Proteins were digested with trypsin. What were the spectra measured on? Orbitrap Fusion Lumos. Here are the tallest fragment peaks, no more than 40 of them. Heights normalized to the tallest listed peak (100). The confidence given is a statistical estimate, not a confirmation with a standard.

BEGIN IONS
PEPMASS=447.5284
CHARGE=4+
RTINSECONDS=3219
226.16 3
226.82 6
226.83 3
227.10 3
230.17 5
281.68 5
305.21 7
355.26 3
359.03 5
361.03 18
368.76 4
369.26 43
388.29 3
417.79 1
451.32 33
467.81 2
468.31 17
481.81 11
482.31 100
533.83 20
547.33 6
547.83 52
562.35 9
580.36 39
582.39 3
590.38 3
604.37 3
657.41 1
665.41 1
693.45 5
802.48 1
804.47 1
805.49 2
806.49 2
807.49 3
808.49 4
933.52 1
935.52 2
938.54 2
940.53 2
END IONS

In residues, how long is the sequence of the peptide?
It has 7 residues.

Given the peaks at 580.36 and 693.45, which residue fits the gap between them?
The spacing comes out at 113.09. That corresponds to leucine or isoleucine (L/I), residue mass 113.08.

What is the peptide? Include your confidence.
- (tmtpro)-K(tmtpro)PEMIEK(tmtpro), 0.99

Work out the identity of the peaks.
451.32 -> y1, 226.16 -> y1++, 580.36 -> y2, 693.45 -> y3, 369.26 -> b1++, 417.79 -> b2++, 482.31 -> b3++, 547.83 -> b4++, 604.37 -> b5++, 562.35 -> y2-H2O, 281.68 -> y2-H2O++, 935.52 -> y5-H2O, 227.10 -> internal-PE, 305.21 -> whole tag

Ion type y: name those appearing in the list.
y1, y2 and y3.